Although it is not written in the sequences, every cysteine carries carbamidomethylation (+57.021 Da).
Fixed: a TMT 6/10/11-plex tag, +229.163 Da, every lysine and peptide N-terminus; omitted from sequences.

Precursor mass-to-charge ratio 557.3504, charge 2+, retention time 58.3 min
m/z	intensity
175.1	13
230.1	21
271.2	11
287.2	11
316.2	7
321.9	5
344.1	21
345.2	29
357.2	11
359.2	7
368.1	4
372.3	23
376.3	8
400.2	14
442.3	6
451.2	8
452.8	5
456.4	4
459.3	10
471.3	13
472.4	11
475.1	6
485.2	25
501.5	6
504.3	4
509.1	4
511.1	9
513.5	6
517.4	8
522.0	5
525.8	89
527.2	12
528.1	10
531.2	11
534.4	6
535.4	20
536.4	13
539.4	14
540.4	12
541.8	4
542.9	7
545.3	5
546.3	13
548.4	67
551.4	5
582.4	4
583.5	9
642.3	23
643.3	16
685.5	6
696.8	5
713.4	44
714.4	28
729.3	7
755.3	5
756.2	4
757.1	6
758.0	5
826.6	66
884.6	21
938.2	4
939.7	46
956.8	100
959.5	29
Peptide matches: {"GLAGNAILR": "confident, 99%"}
PTMs: only the fixed ones; Precursor mass error: -0.6 ppm; Intensity explained: 37%; Bonds covered: 7 of 8; Protein match: Neutrophil gelatinase-associated lipocalin (LCN2, P80188); Residues: 55-63; Protein's organism: Homo sapiens; Measured neutral mass: 1112.686 Da; Termini: one end was not made by the enzyme
Peak labels: y1 175.1, y6 643.3, y7 714.4, b1 287.2, b2 400.2, b3 471.3, b5 642.3, b6 713.4, b7 826.6, b8 939.7, y2-17 271.2, a2 372.3, a6 685.5, parent-18^2+ 548.4

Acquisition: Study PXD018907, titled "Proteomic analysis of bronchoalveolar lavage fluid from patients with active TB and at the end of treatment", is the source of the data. Organism(s): Homo sapiens. Sample details: material: bronchoalveolar lavage fluid supernatant; mixed groups: active TB pretreatment and end of treatment in one TMT set; extract: albumin and IgG depleted, C18 StageTip fractionated peptides; fraction: fraction 4. Digestion of the proteins employed trypsin. For these measurements the instrument was Orbitrap Fusion Lumos and fragmentation was done by CID. Fragments were measured at unit resolution, so match them within 0.5 m/z.